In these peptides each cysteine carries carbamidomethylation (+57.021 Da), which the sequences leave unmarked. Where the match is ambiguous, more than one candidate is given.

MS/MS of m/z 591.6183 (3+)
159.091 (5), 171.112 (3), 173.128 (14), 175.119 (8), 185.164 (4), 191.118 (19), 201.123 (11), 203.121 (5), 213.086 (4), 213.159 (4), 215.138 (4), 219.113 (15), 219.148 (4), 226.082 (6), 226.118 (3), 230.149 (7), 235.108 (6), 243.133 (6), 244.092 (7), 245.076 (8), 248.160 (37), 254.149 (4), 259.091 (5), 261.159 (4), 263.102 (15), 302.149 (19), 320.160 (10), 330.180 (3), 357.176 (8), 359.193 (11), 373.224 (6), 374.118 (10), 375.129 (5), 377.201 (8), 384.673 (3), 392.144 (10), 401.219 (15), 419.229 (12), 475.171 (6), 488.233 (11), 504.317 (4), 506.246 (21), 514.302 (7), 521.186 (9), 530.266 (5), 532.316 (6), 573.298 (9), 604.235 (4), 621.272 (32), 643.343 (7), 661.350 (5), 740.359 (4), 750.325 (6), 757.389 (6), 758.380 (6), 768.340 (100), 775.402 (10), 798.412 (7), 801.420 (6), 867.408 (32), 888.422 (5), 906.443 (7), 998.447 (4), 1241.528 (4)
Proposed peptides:
- FATVIENMVFDEETK (confidence 99%)
PTMs: none; Elemental formula: C79H121N17O27S; Calculated mass: 1771.8339 Da; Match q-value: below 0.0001; Source protein: Phosphoenolpyruvate carboxykinase (ATP) (pckA, Q5LVJ2); Protein positions: 296-310; Precursor neutral mass: 1771.833 Da
Identified fragments: 173.128 int. TV-CO, 185.164 int. VI-CO, 191.118 a2, 201.123 int. TV, 213.159 int. VI, 215.138 int. IE-CO, 219.113 b2, 226.082 int. EN-H2O, 230.149 y2-H2O, 235.108 int. FD-CO, 243.133 int. IE, 244.092 int. EN, 245.076 int. DE, 248.160 y2, 259.091 int. EE, 263.102 int. FD, 302.149 b3-H2O, 320.160 b3, 357.176 int. IEN, 359.193 y3-H2O, 374.118 int. DEE, 377.201 y3, 384.673 y6²⁺, 392.144 int. FDE, 401.219 b4-H2O, 419.229 b4, 488.233 y4-H2O, 504.317 a5, 506.246 y4, 514.302 b5-H2O, 521.186 int. FDEE, 532.316 b5, 621.272 y5, 643.343 b6-H2O, 661.350 b6, 750.325 y6-H2O, 757.389 b7-H2O, 768.340 y6, 775.402 b7, 867.408 y7, 888.422 b8-H2O, 906.443 b8, 998.447 y8, 1241.528 y10

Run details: Organisms in this study: Alteromonas macleodii and Ruegeria pomeroyi DSS-3. The sample: strain: DSS-3; material: cells; medium: acetate. Enzyme: trypsin. Run on Orbitrap Fusion.